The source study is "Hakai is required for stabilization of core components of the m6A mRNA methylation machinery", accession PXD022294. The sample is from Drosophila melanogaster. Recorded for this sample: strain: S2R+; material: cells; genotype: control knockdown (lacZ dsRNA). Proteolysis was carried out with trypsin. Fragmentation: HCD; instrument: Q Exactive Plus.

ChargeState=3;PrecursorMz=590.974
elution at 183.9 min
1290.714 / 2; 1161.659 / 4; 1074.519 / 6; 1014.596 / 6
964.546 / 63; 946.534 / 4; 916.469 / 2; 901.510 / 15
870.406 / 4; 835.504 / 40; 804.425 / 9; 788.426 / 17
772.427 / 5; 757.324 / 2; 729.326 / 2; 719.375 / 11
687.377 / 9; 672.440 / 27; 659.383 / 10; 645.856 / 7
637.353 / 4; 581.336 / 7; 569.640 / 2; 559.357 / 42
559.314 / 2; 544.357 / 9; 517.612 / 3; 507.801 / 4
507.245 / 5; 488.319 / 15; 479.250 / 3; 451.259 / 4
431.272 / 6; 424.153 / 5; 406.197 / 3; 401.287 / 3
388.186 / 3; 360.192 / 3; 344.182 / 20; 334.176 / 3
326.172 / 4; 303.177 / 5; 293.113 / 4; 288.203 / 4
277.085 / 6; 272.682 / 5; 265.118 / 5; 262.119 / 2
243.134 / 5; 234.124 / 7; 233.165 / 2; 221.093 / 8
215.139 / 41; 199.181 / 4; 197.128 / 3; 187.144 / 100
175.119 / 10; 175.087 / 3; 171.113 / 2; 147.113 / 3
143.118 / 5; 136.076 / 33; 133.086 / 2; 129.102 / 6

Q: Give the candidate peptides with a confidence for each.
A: YGIM[+15.9949]EFILEDIKQR
Estimated confidence: 99%

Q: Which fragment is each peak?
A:
ion	m/z
immonium Y	136.076
y(1)	175.119
b(2)	221.093
y(4)++	272.682
y(2)	303.177
b(3)	334.176
int(M[+15.9949]EF)	424.153
y(3)	431.272
y(7)++	451.259
y(8)++	507.801
y(12)+++	517.612
y(4)	544.357
p-CH4SO+++	569.640
y(9)++	581.336
y(10)++	645.856
y(5)	659.383
y(11)-CH4SO++	687.377
y(11)++	719.375
a(6)	729.326
b(6)	757.324
y(13)-CH4SO++	772.427
y(6)	788.426
y(13)++	804.425
b(7)	870.406
y(7)	901.510
y(8)	1014.596
y(9)	1161.659
y(10)	1290.714
Probably co-isolated: TLEYIASILR, charge 2, m/z 589.84; its peaks: b(2) 215.139, y(2) 288.203, b(3) 344.182, y(3) 401.287, y(4) 488.319, b(4) 507.245, y(5) 559.357, y(6) 672.440, y(7) 835.504, y(8) 964.546